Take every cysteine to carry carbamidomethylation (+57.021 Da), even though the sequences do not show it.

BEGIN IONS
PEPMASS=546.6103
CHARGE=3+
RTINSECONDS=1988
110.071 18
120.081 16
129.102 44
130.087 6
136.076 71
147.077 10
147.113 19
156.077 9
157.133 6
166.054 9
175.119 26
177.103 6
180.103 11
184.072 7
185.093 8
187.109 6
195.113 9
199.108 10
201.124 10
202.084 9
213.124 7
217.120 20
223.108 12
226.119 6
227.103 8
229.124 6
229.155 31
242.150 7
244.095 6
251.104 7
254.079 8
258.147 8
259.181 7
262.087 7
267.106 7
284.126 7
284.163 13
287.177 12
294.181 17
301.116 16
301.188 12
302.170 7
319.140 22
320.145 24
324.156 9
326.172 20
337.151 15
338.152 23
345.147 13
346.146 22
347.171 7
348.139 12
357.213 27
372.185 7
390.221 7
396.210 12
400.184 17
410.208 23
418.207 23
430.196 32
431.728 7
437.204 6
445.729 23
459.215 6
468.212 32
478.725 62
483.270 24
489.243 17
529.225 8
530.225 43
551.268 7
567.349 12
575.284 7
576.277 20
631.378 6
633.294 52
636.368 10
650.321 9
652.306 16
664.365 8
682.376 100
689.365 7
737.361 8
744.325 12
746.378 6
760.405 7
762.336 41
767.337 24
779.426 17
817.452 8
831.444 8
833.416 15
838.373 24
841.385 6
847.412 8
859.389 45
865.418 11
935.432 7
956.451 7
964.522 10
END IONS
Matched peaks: {"175.12": "y1", "347.17": "y3", "418.21": "y4", "489.24": "y5", "576.28": "y6", "633.29": "y7", "762.34": "y8", "859.39": "y9", "430.20": "y9^2", "956.45": "y10", "478.73": "y10^2", "357.21": "b3", "567.35": "b5", "682.38": "b6", "779.43": "b7", "390.22": "b7^2", "575.28": "b11^2", "744.33": "y8-18", "841.39": "y9-18", "664.37": "b6-18", "244.10": "int. AGD", "284.13": "int. PEG", "324.16": "int. PPE", "326.17": "int. VEP"}
Candidate peptides:
* KVEPLDPPEGSAAGDR [99%]
Mods: none | Precursor mass error: +2.1 ppm | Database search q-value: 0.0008 | Protein match: Tyrosine--tRNA ligase, cytoplasmic (yars1, Q6TGS6) | Position in protein: 452-467 | Species: Danio rerio | Order taken from the database: K1-E3, P4-L5, G14-D15

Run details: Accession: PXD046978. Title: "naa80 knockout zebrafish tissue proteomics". Biological source: Danio rerio. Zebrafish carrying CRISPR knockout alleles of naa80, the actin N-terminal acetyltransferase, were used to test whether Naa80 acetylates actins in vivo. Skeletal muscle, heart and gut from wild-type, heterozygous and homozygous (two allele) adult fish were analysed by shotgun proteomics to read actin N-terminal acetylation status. Recorded for this sample: material: gut; genotype: wild type. Cleavage enzyme: trypsin. The fragmentation method was HCD, and the measurements were made on Orbitrap Exploris 480.